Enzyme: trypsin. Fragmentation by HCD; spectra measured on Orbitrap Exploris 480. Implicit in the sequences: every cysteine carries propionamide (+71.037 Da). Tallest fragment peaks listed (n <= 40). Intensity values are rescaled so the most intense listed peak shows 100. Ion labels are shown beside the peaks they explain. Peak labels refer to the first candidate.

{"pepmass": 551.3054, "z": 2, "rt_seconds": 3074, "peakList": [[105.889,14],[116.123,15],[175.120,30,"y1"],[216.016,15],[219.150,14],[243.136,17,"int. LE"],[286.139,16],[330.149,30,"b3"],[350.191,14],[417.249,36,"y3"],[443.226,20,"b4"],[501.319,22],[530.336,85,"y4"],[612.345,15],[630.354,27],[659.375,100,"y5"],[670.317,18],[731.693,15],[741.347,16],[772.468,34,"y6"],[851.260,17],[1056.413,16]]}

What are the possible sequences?
#1 [-17.0265]-QFALELLER: confident, 99%

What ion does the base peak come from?
m/z 659.375 is y5: the last 5 residues (ELLER), charge 1+.